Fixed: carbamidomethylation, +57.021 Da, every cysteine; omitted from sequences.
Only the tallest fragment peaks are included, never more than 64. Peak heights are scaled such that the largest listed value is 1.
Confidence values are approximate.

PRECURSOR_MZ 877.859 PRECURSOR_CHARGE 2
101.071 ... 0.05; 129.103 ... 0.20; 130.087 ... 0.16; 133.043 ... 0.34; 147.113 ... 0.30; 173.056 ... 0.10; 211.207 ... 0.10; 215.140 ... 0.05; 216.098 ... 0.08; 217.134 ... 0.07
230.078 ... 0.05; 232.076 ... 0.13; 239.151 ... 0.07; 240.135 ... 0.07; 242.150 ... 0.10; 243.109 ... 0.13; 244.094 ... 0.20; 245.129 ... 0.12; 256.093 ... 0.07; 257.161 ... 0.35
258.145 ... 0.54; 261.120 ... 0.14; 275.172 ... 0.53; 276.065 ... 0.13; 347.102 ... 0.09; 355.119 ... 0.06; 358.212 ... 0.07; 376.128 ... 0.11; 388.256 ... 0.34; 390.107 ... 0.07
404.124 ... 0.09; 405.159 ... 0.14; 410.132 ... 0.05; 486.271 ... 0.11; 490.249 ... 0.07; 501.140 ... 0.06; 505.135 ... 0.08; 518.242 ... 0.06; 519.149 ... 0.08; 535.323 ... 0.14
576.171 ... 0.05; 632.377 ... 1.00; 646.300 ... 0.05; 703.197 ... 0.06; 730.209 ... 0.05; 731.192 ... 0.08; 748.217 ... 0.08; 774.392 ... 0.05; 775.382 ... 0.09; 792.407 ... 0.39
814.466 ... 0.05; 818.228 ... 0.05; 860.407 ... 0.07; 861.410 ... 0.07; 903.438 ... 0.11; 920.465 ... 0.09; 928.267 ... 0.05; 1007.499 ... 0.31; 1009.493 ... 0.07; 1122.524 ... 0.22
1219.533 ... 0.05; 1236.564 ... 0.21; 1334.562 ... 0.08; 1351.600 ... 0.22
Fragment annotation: [(147.11, "y1 +K"), (275.17, "y2 +Q"), (388.26, "y3 +I"), (535.32, "y4 +F"), (632.38, "y5 +P"), (792.41, "y6 +C"), (920.47, "y7 +Q"), (1007.50, "y8 +S"), (1122.52, "y9 +D"), (1236.56, "y10 +N"), (1351.60, "y11 +D"), (173.06, "b2 +GD"), (244.09, "b3 +A"), (404.12, "b4 +C"), (519.15, "b5 +D"), (748.22, "b7 +ND"), (129.10, "y1-H2O"), (130.09, "y1-NH3"), (257.16, "y2-H2O"), (258.15, "y2-NH3"), (775.38, "y6-NH3"), (903.44, "y7-NH3"), (1219.53, "y10-NH3"), (1334.56, "y11-NH3"), (501.14, "b5-H2O"), (730.21, "b7-H2O"), (731.19, "b7-NH3"), (818.23, "b8-NH3"), (216.10, "a3"), (376.13, "a4"), (217.13, "int(PF-CO)"), (230.08, "int(DN)"), (232.08, "int(AC)"), (242.15, "int(IQ)"), (245.13, "int(PF)"), (276.07, "int(CD)"), (347.10, "int(DAC)"), (358.21, "int(PFI)"), (390.11, "int(CDN)"), (405.16, "int(CPF)"), (486.27, "int(PFIQ)"), (505.14, "int(CDND)"), (518.24, "int(CPFI)"), (101.07, "imm Q"), (133.04, "imm C(cam)")]
Assignment: GDACDNDSQCPFIQK
Match probability: 99%
Calculated mass: 1753.7036 Da; Bonds covered: 13 of 14; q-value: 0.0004; Neutral mass: 1753.703 Da; Order taken from the database: G1-D2

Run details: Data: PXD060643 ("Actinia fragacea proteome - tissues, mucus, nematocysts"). Taxon: Actinia fragacea. Sample details: extract: SDT buffer protein extract, trypsin digest. Proteins were digested with trypsin. Fragmentation by HCD; spectra measured on Q Exactive HF.